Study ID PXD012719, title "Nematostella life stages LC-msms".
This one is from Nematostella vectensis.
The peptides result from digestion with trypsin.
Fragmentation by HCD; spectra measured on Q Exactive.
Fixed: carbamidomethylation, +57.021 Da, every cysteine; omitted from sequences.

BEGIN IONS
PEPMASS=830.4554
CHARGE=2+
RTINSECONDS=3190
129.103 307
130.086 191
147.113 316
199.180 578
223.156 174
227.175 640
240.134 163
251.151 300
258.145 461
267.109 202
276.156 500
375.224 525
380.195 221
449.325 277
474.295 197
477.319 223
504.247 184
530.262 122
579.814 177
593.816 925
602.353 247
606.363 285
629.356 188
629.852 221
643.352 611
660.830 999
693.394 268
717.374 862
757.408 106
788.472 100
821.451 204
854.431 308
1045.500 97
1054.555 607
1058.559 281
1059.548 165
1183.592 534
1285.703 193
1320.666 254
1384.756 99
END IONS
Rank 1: LILHESIHDQVVEK
Conf.: 0.99
Other possibilities: none close
Modified residues: none; Chemical formula: C74H122N20O23; Theoretical neutral mass: 1658.8992 Da; Precursor error: -1.8 ppm; Explained intensity: 90%; Neutral mass: 1658.896 Da
Ion assignments:
- 660.83: y11^2+
- 593.82: b10^2+
- 717.37: y6
- 227.18: b2
- 643.35: b11^2+
- 1054.56: y9
- 199.18: a2
- 1183.59: y10
- 375.22: y3
- 276.16: y2
- 258.15: y2-18
- 147.11: y1
- 854.43: y7
- 129.10: y1-18
- 251.15: int(LH)
- 606.36: b5
- 1058.56: b9
- 449.33: a4
- 693.39: b6
- 1320.67: y11
- 602.35: y5
- 477.32: b4
- 380.20: int(LHE)
- 821.45: p-18^2+
- 267.11: int(HE)
- 474.30: y4
- 1285.70: b11
- 130.09: y1-17
- 223.16: int(LH-28)
- 757.41: b13^2+
- 788.47: b7-18
- 1384.76: b12